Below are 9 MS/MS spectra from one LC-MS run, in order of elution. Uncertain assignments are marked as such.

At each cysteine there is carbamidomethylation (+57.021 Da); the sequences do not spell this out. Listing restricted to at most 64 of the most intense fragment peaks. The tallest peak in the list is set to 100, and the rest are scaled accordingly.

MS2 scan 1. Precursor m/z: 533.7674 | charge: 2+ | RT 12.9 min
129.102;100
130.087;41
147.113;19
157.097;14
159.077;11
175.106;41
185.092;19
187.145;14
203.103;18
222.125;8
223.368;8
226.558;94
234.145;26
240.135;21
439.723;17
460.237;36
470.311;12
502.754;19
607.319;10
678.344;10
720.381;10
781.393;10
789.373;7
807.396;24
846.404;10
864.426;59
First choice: TTGSTEETLK 90%
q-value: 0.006
Protein match: 2-oxoglutarate dehydrogenase, mitochondrial (FOMPIDRAFT_130544, S8FDL0)
Peak assignments: 129.102: y1-18 | 130.087: y1-17 | 147.113: y1 | 175.106: a2 | 185.092: b2-18 | 203.103: b2 | 720.381: y6 | 807.396: y7 | 846.404: y8-18 | 864.426: y8

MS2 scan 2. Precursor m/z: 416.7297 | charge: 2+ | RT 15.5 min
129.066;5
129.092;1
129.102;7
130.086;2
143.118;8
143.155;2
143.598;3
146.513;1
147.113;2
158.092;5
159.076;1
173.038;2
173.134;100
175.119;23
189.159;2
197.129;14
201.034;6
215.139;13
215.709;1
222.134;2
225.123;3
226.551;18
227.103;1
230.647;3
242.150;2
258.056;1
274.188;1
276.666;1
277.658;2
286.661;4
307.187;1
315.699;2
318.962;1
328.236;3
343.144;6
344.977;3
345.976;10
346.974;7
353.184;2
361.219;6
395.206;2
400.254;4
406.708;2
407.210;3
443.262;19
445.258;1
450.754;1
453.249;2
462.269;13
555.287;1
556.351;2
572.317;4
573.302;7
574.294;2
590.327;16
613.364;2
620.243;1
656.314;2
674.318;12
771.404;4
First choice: EIQTSVR 95%
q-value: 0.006
Peak assignments: 158.092: y1-17 | 175.119: y1 | 215.139: a2 | 225.123: b2-18 | 274.188: y2 | 286.661: y5-18^2 | 353.184: b3-18 | 361.219: y3 | 462.269: y4 | 572.317: y5-18 | 573.302: y5-17 | 590.327: y5

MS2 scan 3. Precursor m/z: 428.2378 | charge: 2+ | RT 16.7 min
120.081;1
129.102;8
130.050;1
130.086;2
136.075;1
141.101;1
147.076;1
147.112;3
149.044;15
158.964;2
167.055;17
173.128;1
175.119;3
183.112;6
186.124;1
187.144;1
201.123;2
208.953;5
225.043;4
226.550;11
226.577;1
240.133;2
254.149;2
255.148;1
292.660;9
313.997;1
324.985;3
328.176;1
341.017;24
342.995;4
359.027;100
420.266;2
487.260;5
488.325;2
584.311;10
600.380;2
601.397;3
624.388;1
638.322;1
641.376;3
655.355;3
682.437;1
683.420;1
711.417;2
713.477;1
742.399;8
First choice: LSATPNPR 30% or LASTPNPR 15%
The peaks leave doubt about the order of one residue pair.
Peak assignments, assuming the first: 173.128: a2 | 175.119: y1 | 183.112: b2-18 | 201.123: b2 | 254.149: b3-18 | 255.148: y2-17 | 292.660: y5^2 | 328.176: y6^2 | 584.311: b6 | 638.322: y6-17 | 655.355: y6 | 742.399: y7

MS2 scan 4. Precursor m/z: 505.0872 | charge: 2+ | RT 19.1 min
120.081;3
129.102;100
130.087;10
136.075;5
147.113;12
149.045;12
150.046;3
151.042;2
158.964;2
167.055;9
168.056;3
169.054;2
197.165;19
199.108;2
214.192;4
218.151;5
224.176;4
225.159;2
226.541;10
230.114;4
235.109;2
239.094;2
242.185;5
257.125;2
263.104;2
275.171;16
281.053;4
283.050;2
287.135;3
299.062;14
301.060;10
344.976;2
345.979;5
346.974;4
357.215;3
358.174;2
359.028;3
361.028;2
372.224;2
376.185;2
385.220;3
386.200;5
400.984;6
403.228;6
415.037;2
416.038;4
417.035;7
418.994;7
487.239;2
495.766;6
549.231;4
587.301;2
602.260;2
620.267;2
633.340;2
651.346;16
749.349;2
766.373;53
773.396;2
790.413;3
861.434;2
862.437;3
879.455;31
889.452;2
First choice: unknown
Several fragments fit a peptide of similar m/z: KIDFTQGAK, charge 2, m/z 504.28; its peaks: 147.113: y1 | 218.151: y2 | 242.185: b2 | 275.171: y3 | 357.215: b3 | 403.228: y4 | 651.346: y6 | 766.373: y7 | 790.413: b7 | 879.455: y8

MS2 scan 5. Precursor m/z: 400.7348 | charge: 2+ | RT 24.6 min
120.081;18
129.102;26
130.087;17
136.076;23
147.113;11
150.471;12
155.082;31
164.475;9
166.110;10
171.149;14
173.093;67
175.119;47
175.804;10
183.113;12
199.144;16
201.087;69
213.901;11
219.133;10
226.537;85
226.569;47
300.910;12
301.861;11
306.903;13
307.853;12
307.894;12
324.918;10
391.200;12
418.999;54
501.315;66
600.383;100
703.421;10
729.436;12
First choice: none found

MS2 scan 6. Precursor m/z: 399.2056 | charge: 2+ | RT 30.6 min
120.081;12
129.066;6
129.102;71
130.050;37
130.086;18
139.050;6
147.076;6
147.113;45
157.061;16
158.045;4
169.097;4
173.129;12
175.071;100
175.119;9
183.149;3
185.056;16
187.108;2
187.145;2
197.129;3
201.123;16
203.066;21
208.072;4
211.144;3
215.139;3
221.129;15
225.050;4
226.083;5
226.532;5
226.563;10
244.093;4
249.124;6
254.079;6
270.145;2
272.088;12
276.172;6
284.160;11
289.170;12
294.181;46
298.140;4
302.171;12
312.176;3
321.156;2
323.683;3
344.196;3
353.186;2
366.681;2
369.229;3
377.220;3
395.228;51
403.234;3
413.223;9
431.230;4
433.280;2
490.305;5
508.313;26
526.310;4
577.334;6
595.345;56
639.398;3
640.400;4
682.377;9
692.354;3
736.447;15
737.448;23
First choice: DSSLTFK 98%
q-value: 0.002
Peak assignments: 120.081: immonium F | 129.102: y1-18 | 130.086: y1-17 | 147.113: y1 | 173.129: internal-SL-28 | 175.071: a2 | 185.056: b2-18 | 187.145: internal-LT-28 | 197.129: internal-LT-18 | 201.123: internal-SL | 203.066: b2 | 215.139: internal-LT | 221.129: internal-TF-28 | 249.124: internal-TF | 272.088: b3-18 | 276.172: y2-18 | 284.160: internal-SLT-18 | 289.170: y5-18^2 | 294.181: y2 | 302.171: internal-SLT | 377.220: y3-18 | 395.228: y3 | 490.305: y4-18 | 508.313: y4 | 577.334: y5-18 | 595.345: y5 | 682.377: y6

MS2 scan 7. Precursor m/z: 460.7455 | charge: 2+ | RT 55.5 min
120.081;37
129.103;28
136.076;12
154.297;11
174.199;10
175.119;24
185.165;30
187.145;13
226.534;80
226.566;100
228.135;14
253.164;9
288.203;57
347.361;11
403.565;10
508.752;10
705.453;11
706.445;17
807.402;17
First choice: none found

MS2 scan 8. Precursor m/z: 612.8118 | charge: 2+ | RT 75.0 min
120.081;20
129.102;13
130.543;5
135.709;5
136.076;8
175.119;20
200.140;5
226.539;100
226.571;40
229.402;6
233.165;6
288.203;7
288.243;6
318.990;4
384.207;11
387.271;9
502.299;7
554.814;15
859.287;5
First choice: unknown

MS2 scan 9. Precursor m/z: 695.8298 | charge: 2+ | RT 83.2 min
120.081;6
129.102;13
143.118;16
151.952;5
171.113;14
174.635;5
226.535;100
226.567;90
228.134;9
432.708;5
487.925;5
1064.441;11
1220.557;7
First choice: AVGTDAGEGGRGMGR 50%
Peak assignments: 143.118: a2 | 171.113: b2 | 228.134: b3 | 1220.557: y13

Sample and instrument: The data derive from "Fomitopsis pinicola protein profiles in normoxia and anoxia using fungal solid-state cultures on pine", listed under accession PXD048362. The sample comes from Fomitopsis pinicola. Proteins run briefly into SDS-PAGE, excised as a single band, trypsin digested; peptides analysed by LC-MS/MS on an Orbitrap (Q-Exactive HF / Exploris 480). The digestion used trypsin. The instrument in this experiment was Orbitrap Exploris 480.